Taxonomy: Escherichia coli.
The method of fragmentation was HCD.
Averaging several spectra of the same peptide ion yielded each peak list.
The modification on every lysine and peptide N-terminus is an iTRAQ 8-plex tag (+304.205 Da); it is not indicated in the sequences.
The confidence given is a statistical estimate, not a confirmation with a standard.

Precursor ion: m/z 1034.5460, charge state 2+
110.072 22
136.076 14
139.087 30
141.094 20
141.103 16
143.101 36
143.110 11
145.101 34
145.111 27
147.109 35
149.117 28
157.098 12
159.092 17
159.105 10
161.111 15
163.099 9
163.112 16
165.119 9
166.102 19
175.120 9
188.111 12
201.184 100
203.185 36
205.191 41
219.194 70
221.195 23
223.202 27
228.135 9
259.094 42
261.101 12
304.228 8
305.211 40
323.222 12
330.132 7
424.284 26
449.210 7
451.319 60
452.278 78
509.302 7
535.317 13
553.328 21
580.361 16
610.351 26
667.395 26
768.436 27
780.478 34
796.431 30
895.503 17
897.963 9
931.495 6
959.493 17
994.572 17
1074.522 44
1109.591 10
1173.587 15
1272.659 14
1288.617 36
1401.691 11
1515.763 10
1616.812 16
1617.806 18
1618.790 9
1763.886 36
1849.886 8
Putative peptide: FTGWYDVDLSEK
Estimated confidence: very strong
Mods: only the fixed ones
From protein: 2,3-bisphosphoglycerate-dependent phosphoglycerate mutase (gpmA, P62707)
Protein positions: 22-33
Organism: Escherichia coli
Stretches of unproven order: none
Peak identities: y1 at 451.319, y2 at 580.361, y3 at 667.395, y4 at 780.478, y5 at 895.503, y6 at 994.572, y7 at 1109.591, y8 at 1272.659, y10 at 1515.763, y11 at 1616.812, b1 at 452.278, b2 at 553.328, b3 at 610.351, b4 at 796.431, b5 at 959.493, b6 at 1074.522, b7 at 1173.587, b8 at 1288.617, b9 at 1401.691, b2-H2O at 535.317, a1 at 424.284, a4 at 768.436, a5 at 931.495, internal DVD at 330.132, Y immonium at 136.076, W immonium at 159.092, tag ion at 305.211, y11 iso1 at 1617.806, y11 iso2 at 1618.790